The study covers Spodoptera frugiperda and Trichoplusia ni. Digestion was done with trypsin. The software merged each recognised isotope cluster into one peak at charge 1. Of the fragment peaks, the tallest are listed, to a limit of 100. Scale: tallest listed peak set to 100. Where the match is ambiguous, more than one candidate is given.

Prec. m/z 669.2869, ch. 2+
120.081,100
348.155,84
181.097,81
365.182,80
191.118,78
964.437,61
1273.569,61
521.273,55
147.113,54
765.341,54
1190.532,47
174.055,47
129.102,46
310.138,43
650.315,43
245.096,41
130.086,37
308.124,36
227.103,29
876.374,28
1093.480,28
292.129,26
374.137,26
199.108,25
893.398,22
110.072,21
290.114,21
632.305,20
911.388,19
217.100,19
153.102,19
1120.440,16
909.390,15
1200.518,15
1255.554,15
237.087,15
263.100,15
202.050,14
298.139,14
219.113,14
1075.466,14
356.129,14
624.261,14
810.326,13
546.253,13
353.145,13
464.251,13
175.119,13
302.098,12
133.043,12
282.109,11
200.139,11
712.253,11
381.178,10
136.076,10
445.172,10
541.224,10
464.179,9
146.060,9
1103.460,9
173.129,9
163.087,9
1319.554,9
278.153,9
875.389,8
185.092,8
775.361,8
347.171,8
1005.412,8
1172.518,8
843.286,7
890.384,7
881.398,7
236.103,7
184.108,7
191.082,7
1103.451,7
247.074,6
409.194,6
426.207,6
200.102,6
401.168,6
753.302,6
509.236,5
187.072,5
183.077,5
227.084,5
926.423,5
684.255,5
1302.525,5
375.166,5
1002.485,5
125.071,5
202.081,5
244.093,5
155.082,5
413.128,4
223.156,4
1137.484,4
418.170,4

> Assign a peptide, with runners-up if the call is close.
* M[+15.9949]PEAQDEGVW[+31.9898]K [90%]

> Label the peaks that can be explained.
129.102 y1-H2O, 130.086 y1-NH3, 147.113 y1, 181.097 b2-CH4SO, 217.100 a2, 227.084 b2-H2O, 245.096 b2, 298.139 internal PEA, 302.098 internal DEG, 310.138 b3-CH4SO, 347.171 y2-H2O, 348.155 y2-NH3, 356.129 b3-H2O, 365.182 y2, 374.137 b3, 375.166 internal GVW[+31.9898], 381.178 b4-CH4SO, 401.168 internal DEGV, 445.172 b4, 464.251 y3, 509.236 b5-CH4SO, 521.273 y4, 541.224 internal PEAQD, 624.261 b6-CH4SO, 632.305 y5-H2O, 650.315 y5, 753.302 b7-CH4SO, 765.341 y6, 810.326 b8-CH4SO, 875.389 y7-H2O, 876.374 y7-NH3, 893.398 y7, 909.390 b9-CH4SO, 964.437 y8, 1075.466 y9-H2O, 1093.480 y9, 1172.518 y10-H2O, 1190.532 y10

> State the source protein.
MOB kinase activator-like 4 (LOC118267007, A0A9R0E438, Spodoptera frugiperda), residues 59 to 69; the same sequence is also encoded elsewhere (other genes: 2).

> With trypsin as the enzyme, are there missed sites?
None were missed.

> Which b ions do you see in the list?
b2, b3 and b4.